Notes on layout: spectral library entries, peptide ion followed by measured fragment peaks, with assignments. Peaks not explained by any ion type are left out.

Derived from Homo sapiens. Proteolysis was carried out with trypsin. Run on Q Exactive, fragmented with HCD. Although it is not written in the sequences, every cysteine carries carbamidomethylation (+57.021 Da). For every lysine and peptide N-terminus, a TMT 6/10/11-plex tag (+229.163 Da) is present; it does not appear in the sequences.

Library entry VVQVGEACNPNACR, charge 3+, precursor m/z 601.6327
<pre>
101.071 44 <imm(Q)>
102.055 76 <imm(E)>
133.043 173 <imm(C(cam))>
158.092 62 <y1-NH3>
175.119 286 <y1>
187.071 188 <GE internal>
212.103 113 <NP internal>
230.170 410 <intact tag>
275.081 73 <CN internal>
283.140 77 <PNA internal>
301.244 84 <a1>
309.145 97 <y5++>
318.123 56 <y2-NH3>
329.239 225 <b1>
335.149 78 <y2>
346.118 41 <ACN internal>
406.187 103 <y3>
428.308 355 <b2>
503.203 65 <y4-NH3>
520.229 153 <y4>
528.371 66 <a3>
556.367 1000 <b3>
617.283 846 <y5>
627.439 47 <a4>
655.436 274 <b4>
712.457 365 <b5>
714.301 49 <y6-NH3>
731.326 273 <y6>
813.505 104 <a6>
841.501 382 <b6>
891.358 210 <y7>
912.538 138 <b7>
962.395 126 <y8>
1148.460 57 <y10>
</pre>
Estimated probability: 99%

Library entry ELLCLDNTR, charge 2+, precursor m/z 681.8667
<pre>
112.087 54 <imm(R-NH3)>
133.043 161 <imm(C(cam))>
158.092 155 <y1-NH3>
175.119 589 <y1>
216.098 65 <NT internal>
230.170 724 <intact tag>
246.127 78 <LC-CO internal>
259.140 106 <y2-NH3>
274.122 89 <LC internal>
276.167 144 <y2>
331.218 214 <a1>
359.213 572 <b1>
373.183 157 <y3-NH3>
387.206 62 <LLC internal>
389.149 117 <CLD internal>
390.210 1000 <y3>
444.303 114 <a2>
472.298 525 <b2>
488.210 61 <y4-NH3>
505.237 67 <y4>
557.386 83 <a3>
585.382 546 <b3>
618.321 100 <y5>
672.862 49 <p-H2O++>
673.355 88 <p-NH3++>
717.418 143 <a4>
745.413 395 <b4>
778.352 165 <y6>
858.497 119 <b5>
891.436 177 <y7>
973.524 457 <b6>
1004.519 351 <y8>
1087.566 93 <b7>
</pre>
Estimated probability: 99%

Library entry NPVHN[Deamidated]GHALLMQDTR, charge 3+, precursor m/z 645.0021
<pre>
110.071 486 <imm(H)>
158.092 73 <y1-NH3>
167.093 78 <GH-CO internal>
175.119 230 <y1>
195.088 89 <GH internal>
209.103 72 <HA internal>
230.170 255 <intact tag>
253.093 46 <HN[Deamidated] internal>
259.140 78 <y2-NH3>
266.125 83 <GHA internal>
276.167 1000 <y2>
310.115 91 <HN[Deamidated]G internal>
316.219 65 <a1>
339.201 50 <b4++>
344.214 513 <b1>
379.209 46 <GHAL internal>
381.152 56 <N[Deamidated]GHA internal>
396.714 59 <b5++>
425.225 37 <b6++>
441.267 193 <b2>
484.749 131 <b7-H2O++>
493.755 482 <b7++>
512.341 243 <a3>
519.252 54 <y4>
520.268 142 <b8-H2O++>
529.273 337 <b8++>
540.335 605 <b3>
542.784 38 <y9++>
571.293 39 <y10++>
576.810 48 <b9-H2O++>
585.816 179 <b9++>
633.268 36 <y5-NH3>
649.399 104 <a4>
650.294 233 <y5>
677.395 236 <b4>
763.378 280 <y6>
792.422 158 <b5>
821.448 37 <a6>
849.443 125 <b6>
876.462 377 <y7>
947.498 439 <y8>
1084.559 39 <y9>
1141.578 133 <y10>
1256.607 71 <y11>
</pre>
Estimated probability: 99%

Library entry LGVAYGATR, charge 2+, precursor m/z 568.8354
<pre>
112.087 91 <imm(R-NH3)>
136.076 338 <imm(Y)>
158.092 218 <y1-NH3>
173.092 46 <AT internal>
175.119 763 <y1>
221.092 47 <YG internal>
228.134 63 <GVA internal>
230.114 60 <GAT internal>
230.170 1000 <intact tag>
259.140 294 <y2-NH3>
276.167 68 <y2>
292.129 92 <AYG internal>
315.260 300 <a1>
330.177 81 <y3-NH3>
343.255 291 <b1>
387.199 97 <y4-NH3>
400.276 317 <b2>
404.225 98 <y4>
471.349 218 <a3>
499.345 483 <b3>
550.262 109 <y5-NH3>
559.830 156 <p-H2O++>
621.299 39 <y6-NH3>
638.326 232 <y6>
705.450 106 <a5>
733.446 214 <b5>
737.394 73 <y7>
777.390 40 <y8-NH3>
790.467 667 <b6>
794.416 744 <y8>
833.509 174 <a7>
861.504 356 <b7>
934.556 39 <a8>
962.555 45 <b8>
</pre>
Estimated probability: 99%

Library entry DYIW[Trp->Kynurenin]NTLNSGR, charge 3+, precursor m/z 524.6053
<pre>
136.076 76 <imm(Y)>
158.092 93 <y1-NH3>
175.119 166 <y1>
202.082 46 <NS internal>
215.114 41 <y2-NH3>
216.098 41 <NT internal>
230.170 188 <intact tag>
232.141 49 <y2>
302.146 68 <y3-NH3>
319.173 143 <y3>
345.198 504 <b1>
415.205 34 <y4-H2O>
416.189 176 <y4-NH3>
433.216 640 <y4>
480.266 297 <a2>
508.261 1000 <b2>
529.274 36 <y5-NH3>
546.300 414 <y5>
593.351 155 <a3>
621.346 402 <b3>
647.348 197 <y6>
743.381 70 <y7-H2O>
744.365 96 <y7-NH3>
761.391 231 <y7>
811.420 154 <b4>
925.464 39 <b5>
</pre>
Estimated probability: 90%